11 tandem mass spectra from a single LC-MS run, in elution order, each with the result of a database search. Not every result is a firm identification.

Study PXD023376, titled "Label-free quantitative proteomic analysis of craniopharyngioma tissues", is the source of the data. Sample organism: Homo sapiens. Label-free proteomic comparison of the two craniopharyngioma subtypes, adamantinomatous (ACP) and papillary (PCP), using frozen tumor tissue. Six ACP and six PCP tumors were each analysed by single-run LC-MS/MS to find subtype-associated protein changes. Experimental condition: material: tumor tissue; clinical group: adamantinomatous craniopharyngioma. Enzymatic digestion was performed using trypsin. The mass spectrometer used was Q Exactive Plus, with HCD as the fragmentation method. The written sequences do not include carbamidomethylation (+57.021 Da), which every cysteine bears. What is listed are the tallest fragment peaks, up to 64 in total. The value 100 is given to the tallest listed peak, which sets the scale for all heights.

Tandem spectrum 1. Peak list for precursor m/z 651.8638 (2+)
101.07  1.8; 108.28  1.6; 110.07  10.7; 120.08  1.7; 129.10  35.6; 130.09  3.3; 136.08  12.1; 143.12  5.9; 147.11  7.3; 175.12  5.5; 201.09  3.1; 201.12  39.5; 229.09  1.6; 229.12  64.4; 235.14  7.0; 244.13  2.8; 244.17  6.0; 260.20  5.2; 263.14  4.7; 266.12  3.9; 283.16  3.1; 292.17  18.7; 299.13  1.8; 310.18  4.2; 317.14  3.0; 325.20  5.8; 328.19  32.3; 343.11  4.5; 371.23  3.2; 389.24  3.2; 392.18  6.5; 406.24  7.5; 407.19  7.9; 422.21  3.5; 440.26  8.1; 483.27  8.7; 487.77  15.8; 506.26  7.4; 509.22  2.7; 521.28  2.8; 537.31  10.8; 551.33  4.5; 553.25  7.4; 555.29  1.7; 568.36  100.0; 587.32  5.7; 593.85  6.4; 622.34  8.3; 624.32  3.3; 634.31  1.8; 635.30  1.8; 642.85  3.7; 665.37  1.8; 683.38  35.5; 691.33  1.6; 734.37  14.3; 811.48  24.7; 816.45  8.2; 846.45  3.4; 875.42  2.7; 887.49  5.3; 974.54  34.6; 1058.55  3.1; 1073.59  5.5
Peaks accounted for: 147.11 is y1, 244.17 is y2, 568.36 is y5, 683.38 is y6, 811.48 is y7, 406.24 is y7 2+, 974.54 is y8, 487.77 is y8 2+, 537.31 is y9 2+, 593.85 is y10 2+, 229.12 is b2, 328.19 is b3, 310.18 is b5 2+, 734.37 is b6, 129.10 is y1-H2O, 130.09 is y1-NH3, 551.33 is y5-NH3, 665.37 is y6-H2O, 201.12 is a2, 642.85 is precursor-NH3 2+, 235.14 is int. VY-CO, 244.13 is int. KD, 263.14 is int. VY, 292.17 is int. YK, 325.20 is int. PAR, 407.19 is int. YKD, 506.26 is int. VYKD, 136.08 is imm(Y)
Putative peptide: DLVYKDPARPK picked at isotope +1
Match probability: 99%
Elemental formula: C59H96N16O17
Bond coverage: 8 of 10
Observed mass: 1301.713 Da (M+1 peak)

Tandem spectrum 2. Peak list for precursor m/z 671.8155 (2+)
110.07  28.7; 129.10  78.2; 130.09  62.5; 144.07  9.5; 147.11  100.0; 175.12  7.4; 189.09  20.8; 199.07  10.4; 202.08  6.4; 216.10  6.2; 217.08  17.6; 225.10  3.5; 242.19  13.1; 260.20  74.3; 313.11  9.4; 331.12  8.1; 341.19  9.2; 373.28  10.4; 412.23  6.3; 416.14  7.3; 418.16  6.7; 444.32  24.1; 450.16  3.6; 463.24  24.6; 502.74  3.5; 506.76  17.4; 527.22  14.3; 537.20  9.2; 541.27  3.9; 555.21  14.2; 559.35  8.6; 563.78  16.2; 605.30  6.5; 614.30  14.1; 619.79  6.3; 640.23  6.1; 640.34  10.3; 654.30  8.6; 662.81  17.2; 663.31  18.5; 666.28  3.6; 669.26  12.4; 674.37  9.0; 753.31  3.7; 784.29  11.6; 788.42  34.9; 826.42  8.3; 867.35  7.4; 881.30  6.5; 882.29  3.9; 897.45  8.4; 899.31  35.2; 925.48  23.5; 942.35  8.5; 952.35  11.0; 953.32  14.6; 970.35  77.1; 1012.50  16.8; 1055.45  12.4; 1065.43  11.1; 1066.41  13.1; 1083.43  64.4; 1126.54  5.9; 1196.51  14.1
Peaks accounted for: 147.11 is y1, 260.20 is y2, 373.28 is y3, 444.32 is y4, 559.35 is y5, 674.37 is y6, 788.42 is y7, 925.48 is y8, 463.24 is y8 2+, 1012.50 is y9, 506.76 is y9 2+, 1126.54 is y10, 563.78 is y10 2+, 614.30 is y11 2+, 217.08 is b2, 331.12 is b3, 418.16 is b4, 669.26 is b6, 784.29 is b7, 899.31 is b8, 450.16 is b8 2+, 970.35 is b9, 1083.43 is b10, 1196.51 is b11, 129.10 is y1-H2O, 130.09 is y1-NH3, 242.19 is y2-H2O, 605.30 is y11-H2O 2+, 199.07 is b2-H2O, 313.11 is b3-H2O, 537.20 is b5-H2O, 881.30 is b8-H2O, 882.29 is b8-NH3, 952.35 is b9-H2O, 953.32 is b9-NH3, 1065.43 is b10-H2O, 1066.41 is b10-NH3, 189.09 is a2, 942.35 is a9, 662.81 is precursor-H2O 2+, 663.31 is precursor-NH3 2+, 202.08 is int. NS, 216.10 is int. TN, 225.10 is int. SH, 416.14 is int. NDDA, 110.07 is imm(H)
Putative peptide: DTNSHNDDALLK
Match probability: 99%
Elemental formula: C54H87N17O23
Bond coverage: 11 of 11
Observed mass: 1341.616 Da

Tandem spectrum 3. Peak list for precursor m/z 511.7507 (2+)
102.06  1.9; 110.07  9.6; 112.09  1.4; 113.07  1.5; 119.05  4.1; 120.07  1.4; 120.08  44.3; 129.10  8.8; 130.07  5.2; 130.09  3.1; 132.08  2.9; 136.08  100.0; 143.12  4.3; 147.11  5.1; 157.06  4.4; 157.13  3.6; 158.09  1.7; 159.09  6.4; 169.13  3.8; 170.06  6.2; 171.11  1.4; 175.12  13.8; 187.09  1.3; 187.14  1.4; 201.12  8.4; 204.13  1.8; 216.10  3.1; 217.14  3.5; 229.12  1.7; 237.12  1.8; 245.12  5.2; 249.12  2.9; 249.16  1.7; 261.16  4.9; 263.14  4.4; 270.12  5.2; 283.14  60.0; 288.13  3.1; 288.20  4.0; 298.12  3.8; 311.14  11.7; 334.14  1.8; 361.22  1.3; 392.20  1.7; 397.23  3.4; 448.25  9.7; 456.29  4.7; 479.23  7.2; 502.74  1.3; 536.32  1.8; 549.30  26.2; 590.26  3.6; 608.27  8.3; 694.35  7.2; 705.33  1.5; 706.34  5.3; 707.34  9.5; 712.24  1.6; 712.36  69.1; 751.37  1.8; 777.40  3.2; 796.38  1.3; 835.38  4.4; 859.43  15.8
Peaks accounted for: 175.12 is y1, 361.22 is y3, 448.25 is y4, 549.30 is y5, 712.36 is y6, 859.43 is y7, 311.14 is b2, 158.09 is y1-NH3, 245.12 is y2-NH3, 694.35 is y6-H2O, 283.14 is a2, 112.09 is imm(R-NH3), 120.08 is imm(F), 136.08 is imm(Y)
Putative peptide: YFYTSVSR
Match probability: 99%
Elemental formula: C48H67N11O14
Bond coverage: 6 of 7
Observed mass: 1021.487 Da

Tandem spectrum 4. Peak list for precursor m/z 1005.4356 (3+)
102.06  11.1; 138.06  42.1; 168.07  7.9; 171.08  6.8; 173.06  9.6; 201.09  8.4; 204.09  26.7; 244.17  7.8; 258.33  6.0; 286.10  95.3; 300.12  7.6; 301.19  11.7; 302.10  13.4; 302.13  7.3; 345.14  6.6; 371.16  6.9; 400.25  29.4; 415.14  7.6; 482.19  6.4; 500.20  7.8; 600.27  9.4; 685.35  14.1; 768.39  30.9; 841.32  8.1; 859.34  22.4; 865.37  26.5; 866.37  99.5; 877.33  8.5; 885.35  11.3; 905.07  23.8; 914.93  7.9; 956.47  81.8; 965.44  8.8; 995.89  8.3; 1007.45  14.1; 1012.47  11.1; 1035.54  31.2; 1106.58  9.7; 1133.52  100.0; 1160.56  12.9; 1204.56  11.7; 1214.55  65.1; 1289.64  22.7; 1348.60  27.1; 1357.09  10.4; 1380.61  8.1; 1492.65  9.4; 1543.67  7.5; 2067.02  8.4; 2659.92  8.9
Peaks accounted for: 244.17 is y2, 301.19 is y3, 400.25 is y4, 685.35 is y7, 956.47 is y10, 1160.56 is y12, 914.93 is y19 2+, 1214.55 is y25 2+, 1357.09 is y28 2+, 905.07 is y28 3+, 173.06 is b2, 302.10 is b3, 415.14 is b4, 768.39 is y8-H2O, 1348.60 is y28-NH3 2+, 286.10 is int. P(ox)GD, 300.12 is int. GEP(ox), 371.16 is int. DTGP, 102.06 is imm(E)
Putative peptide: DGEP(ox)GDP(ox)GEDGKP(ox)GDTGPQGFP(ox)GTP(ox)GDVGPK
Match probability: 35%
Lower-ranked matches: another sequence or form 65%
Observed mass: 3013.285 Da

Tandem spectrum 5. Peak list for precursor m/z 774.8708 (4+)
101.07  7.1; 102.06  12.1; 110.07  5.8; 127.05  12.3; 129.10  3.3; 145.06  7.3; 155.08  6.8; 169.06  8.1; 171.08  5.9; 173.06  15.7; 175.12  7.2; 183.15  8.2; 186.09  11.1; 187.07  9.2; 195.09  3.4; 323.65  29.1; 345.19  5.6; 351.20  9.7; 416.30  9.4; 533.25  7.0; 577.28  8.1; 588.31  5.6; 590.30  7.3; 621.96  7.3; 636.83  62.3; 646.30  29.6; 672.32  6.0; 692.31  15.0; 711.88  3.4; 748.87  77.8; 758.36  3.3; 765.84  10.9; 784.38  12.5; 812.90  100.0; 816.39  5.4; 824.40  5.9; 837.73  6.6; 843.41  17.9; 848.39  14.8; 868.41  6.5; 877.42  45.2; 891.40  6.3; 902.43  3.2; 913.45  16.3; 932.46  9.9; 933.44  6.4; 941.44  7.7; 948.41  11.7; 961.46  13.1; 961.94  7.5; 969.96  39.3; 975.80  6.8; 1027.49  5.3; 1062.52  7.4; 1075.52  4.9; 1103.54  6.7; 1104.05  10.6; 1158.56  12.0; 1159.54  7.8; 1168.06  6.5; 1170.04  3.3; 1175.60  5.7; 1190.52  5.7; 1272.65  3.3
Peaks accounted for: 175.12 is y1, 345.19 is y3, 533.25 is y5, 646.30 is y6, 323.65 is y6 2+, 913.45 is y9, 748.87 is y15 2+, 784.38 is y16 2+, 812.90 is y17 2+, 877.42 is y18 2+, 941.44 is y19 2+, 969.96 is y20 2+, 1103.54 is y23 2+, 824.40 is y25 3+, 843.41 is y26 3+, 932.46 is y29 3+, 173.06 is b2, 891.40 is b9, 948.41 is b10, 1158.56 is b12, 672.32 is b14 2+, 868.41 is y18-H2O 2+, 848.39 is b18-H2O 2+, 145.06 is a2, 155.08 is int. GP, 169.06 is int. EG-H2O, 171.08 is int. P(ox)G, 186.09 is int. QG, 187.07 is int. EG, 195.09 is int. GH, 590.30 is int. PIGHQG, 101.07 is imm(Q), 102.06 is imm(E), 110.07 is imm(H)
Putative peptide: GDEGPIGHQGPIGQEGAP(ox)GRP(ox)GSPGLP(ox)GMP(ox)GR
Match probability: 65%
Lower-ranked matches: another sequence or form 35%
Observed mass: 3095.454 Da

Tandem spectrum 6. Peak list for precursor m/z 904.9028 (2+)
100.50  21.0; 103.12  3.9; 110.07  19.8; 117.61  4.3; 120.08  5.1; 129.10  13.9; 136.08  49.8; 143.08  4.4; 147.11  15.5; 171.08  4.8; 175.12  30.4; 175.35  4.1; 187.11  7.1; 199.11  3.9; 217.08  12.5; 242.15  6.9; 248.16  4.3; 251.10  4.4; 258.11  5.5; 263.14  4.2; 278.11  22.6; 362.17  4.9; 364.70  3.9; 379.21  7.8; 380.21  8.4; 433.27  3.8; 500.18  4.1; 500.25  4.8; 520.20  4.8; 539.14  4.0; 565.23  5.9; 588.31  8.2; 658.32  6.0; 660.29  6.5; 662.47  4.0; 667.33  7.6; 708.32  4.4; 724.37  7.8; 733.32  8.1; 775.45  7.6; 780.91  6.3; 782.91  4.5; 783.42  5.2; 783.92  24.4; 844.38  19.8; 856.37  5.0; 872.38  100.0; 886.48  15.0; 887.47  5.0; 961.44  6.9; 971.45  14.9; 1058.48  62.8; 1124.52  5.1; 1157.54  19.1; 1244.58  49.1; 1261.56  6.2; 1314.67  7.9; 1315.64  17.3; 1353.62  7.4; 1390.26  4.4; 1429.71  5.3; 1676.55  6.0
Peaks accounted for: 175.12 is y1, 660.29 is y6, 872.38 is y8, 971.45 is y9, 1058.48 is y10, 1157.54 is y11, 1244.58 is y12, 1315.64 is y13, 658.32 is y13 2+, 217.08 is b2, 565.23 is b5, 733.32 is b7-H2O, 187.11 is int. SV, 278.11 is int. YN, 136.08 is imm(Y)
Putative peptide: TDYNASVSVPDS(fo)SGPER
Match probability: 45%
Lower-ranked matches: TDYNASVSVPDSS(fo)GPER 45%; another sequence or form 10%
Same sequence; the site is what is uncertain.
Observed mass: 1807.791 Da

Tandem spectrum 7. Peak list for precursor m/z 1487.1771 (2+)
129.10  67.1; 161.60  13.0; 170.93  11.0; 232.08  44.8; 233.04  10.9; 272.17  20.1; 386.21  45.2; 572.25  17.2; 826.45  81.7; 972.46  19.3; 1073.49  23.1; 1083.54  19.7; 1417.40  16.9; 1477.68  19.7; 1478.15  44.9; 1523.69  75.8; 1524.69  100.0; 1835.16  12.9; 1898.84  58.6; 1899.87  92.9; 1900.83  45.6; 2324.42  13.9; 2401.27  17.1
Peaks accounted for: 272.17 is y2, 386.21 is y3, 826.45 is y7, 1083.54 is y9, 1524.69 is y14, 1899.87 is y17, 232.08 is b2, 572.25 is b5, 972.46 is b9, 1073.49 is b10, 1477.68 is precursor-H2O 2+, 1478.15 is precursor-NH3 2+
Putative peptide: ACKPDLSAETPMFPGN(deam)GDEQPLTENPR picked at isotope +1
Match probability: 80%
Lower-ranked matches: ACKPDLSAETPMFPGNGDEQPLTENPR picked at isotope +2 10%
The 1 Da shift has two readings: isotope or deamidation.
Observed mass: 2972.340 Da (M+1 peak)

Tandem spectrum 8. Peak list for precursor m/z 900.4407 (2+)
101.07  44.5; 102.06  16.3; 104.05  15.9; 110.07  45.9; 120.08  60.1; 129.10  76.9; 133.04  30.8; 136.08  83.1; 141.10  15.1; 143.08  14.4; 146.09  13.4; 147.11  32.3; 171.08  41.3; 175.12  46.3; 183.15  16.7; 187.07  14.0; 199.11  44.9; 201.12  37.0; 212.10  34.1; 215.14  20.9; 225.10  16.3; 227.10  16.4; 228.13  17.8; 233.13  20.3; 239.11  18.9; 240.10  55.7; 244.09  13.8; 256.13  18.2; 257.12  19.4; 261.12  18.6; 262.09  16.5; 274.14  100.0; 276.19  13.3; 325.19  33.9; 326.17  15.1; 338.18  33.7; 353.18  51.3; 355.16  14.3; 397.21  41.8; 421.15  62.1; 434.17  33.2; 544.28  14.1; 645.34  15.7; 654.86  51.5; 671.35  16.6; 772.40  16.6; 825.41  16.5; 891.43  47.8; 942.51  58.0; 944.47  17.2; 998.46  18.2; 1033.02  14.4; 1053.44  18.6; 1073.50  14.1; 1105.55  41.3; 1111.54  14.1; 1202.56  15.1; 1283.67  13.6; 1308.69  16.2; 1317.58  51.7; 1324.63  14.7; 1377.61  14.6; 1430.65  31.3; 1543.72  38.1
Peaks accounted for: 147.11 is y1, 397.21 is y3, 544.28 is y4, 944.47 is y8, 1073.50 is y9, 1202.56 is y10, 1317.58 is y11, 1430.65 is y12, 257.12 is b2, 129.10 is y1-H2O, 239.11 is b2-H2O, 240.10 is b2-NH3, 353.18 is b3-NH3, 101.07 is a1, 891.43 is precursor-H2O 2+, 102.06 is imm(E), 120.08 is imm(F), 136.08 is imm(Y)
Putative peptide: QQIIN(deam)EEGTELFSYK
Match probability: 99%
Elemental formula: C80H122N18O29
Bond coverage: 9 of 14
Observed mass: 1798.867 Da

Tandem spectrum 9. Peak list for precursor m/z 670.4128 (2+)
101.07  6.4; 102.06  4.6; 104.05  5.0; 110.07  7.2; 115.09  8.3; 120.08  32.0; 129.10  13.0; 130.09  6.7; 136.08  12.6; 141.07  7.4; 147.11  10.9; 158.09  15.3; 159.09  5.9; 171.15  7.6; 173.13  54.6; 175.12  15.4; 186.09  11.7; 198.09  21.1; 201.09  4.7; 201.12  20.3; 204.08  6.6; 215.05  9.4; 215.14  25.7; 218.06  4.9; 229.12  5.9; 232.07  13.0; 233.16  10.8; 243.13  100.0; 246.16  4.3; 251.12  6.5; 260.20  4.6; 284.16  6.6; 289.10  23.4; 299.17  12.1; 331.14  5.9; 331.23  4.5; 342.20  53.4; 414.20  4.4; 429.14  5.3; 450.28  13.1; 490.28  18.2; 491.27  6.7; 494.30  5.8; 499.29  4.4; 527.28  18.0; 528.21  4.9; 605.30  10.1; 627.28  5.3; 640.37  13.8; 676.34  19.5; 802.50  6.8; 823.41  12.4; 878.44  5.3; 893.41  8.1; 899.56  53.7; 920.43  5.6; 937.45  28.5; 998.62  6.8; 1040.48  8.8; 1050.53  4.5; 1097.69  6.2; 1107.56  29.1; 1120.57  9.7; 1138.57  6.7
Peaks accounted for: 147.11 is y1, 260.20 is y2, 802.50 is y8, 899.56 is y9, 450.28 is y9 2+, 998.62 is y10, 1097.69 is y11, 243.13 is b2, 342.20 is b3, 129.10 is y1-H2O, 130.09 is y1-NH3, 215.14 is a2, 284.16 is int. VPS, 414.20 is int. PSASA, 527.28 is int. PSASAL, 102.06 is imm(E)
Putative peptide: IEVVPSASALIIK
Match probability: 99%
Elemental formula: C62H110N14O18
Bond coverage: 6 of 12
Observed mass: 1338.811 Da

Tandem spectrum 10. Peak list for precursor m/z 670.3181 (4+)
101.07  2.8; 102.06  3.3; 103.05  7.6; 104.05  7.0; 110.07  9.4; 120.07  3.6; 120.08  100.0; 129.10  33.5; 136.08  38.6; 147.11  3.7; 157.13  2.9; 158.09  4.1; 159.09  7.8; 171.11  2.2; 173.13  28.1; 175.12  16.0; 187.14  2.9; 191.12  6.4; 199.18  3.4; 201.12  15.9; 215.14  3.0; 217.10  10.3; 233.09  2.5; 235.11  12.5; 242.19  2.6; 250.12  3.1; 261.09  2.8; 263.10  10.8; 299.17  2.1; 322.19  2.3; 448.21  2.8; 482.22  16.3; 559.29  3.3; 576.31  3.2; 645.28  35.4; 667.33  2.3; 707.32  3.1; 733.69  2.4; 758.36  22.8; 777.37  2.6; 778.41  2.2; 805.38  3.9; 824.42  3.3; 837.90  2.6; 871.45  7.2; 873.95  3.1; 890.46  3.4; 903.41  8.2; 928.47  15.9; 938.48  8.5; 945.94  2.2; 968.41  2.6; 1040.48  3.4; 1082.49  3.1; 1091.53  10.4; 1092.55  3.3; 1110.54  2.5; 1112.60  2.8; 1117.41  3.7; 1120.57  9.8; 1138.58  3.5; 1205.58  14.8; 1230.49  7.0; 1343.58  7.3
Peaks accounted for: 175.12 is y1, 322.19 is y2, 482.22 is y3, 645.28 is y4, 758.36 is y5, 871.45 is y6, 928.47 is y7, 1091.53 is y8, 1205.58 is y9, 667.33 is y10 2+, 733.69 is y18 3+, 805.38 is y20 3+, 263.10 is b2, 1117.41 is b10, 1230.49 is b11, 1343.58 is b12, 903.41 is b16 2+, 158.09 is y1-NH3, 235.11 is a2, 171.11 is int. GL, 242.19 is int. LK, 110.07 is imm(H), 120.08 is imm(F), 136.08 is imm(Y)
Putative peptide: FDTNSHNDDALLKNYGLLYCFR picked at isotope +2
Match probability: 99%
Elemental formula: C119H174N32O37S
Bond coverage: 14 of 21
Observed mass: 2677.243 Da (M+2 peak)

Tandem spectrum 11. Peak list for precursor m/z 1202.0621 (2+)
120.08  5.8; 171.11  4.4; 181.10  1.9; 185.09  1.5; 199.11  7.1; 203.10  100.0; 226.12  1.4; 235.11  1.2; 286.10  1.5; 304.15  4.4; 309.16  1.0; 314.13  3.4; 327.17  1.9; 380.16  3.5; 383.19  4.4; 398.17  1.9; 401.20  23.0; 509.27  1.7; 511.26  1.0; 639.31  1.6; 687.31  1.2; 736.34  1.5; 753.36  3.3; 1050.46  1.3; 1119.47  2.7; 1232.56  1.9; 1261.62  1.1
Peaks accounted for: 203.10 is y2, 304.15 is y3, 401.20 is y4, 398.17 is b3, 511.26 is b4, 639.31 is b5, 753.36 is b6, 185.09 is y2-H2O, 383.19 is y4-H2O, 380.16 is b3-H2O, 736.34 is b6-NH3, 1261.62 is b11-H2O, 171.11 is int. PT-CO, 181.10 is int. PT-H2O, 199.11 is int. PT, 226.12 is int. PQ, 235.11 is int. SF, 309.16 is int. PQT-H2O, 327.17 is int. PQT, 687.31 is int. PQTSLC, 120.08 is imm(F)
Putative peptide: YSFLQNPQTSLCFSESIPTPS
Match probability: 90%
Elemental formula: C107H159N25O36S
Bond coverage: 7 of 20
Observed mass: 2402.110 Da